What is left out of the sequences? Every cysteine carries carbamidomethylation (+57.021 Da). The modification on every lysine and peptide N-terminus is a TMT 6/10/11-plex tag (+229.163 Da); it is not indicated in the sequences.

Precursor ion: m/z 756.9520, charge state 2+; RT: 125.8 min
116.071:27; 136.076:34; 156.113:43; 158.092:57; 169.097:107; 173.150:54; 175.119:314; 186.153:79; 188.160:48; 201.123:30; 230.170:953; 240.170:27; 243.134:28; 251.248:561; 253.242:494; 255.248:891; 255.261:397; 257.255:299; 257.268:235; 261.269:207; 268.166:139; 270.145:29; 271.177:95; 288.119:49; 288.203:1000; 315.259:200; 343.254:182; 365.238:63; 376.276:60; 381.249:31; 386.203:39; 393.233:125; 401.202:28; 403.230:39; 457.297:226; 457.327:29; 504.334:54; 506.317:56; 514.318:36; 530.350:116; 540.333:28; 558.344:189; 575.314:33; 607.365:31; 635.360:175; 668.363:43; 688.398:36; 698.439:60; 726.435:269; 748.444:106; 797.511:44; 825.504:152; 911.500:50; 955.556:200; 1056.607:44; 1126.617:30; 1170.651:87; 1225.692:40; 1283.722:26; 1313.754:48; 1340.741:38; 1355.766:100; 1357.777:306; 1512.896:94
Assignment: INTPAVLTADLR
Conf.: 99%
Alternatives: -
PTMs: only the fixed ones; Molecular formula: C64[13C]4H118N17[15N]O20; Calculated mass: 1511.8874 Da; Precursor mass error: +1.3 ppm; Share of listed intensity explained: 50%; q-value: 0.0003; Protein match: Electron transfer flavoprotein subunit beta (A0A3Q2DAM2); Protein positions: 174-185; Organism: Cyprinodon variegatus; Observed mass: 1511.889 Da
Peak annotations:
y1: 175.119
y2: 288.203
y3: 403.230
y5: 575.314
y6: 688.398
y9: 955.556
y10: 1056.607
y11: 1170.651
b1: 343.254
b2: 457.297
b3: 558.344
b5: 726.435
b6: 825.504
b10: 1225.692
y1-NH3: 158.092
y2-NH3: 271.177
y3-NH3: 386.203
b3-H2O: 540.333
a1: 315.259
a3: 530.350
a5: 698.439
a6: 797.511
parent-NH3++: 748.444
parent: 1512.896
internal-PAV: 268.166
internal-TPA: 270.145
internal-TAD: 288.119
internal-PAVL: 381.249
internal-LTAD: 401.202
tag ion: 230.170

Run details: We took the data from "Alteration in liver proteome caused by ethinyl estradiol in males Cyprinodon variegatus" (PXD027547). Species of origin: Cyprinodon variegatus. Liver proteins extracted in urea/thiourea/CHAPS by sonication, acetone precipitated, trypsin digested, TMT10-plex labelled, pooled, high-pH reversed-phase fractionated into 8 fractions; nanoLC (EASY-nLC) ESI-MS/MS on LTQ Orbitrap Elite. Sample details: run type: fraction series; material: liver; sex: male; TMT mix: 5 ethinyl estradiol 100 ng/L pools and 5 solvent control (DMSO) pools; time: 7 days exposure. Digestion enzyme: trypsin. Mass spectrometer used: LTQ Orbitrap Elite.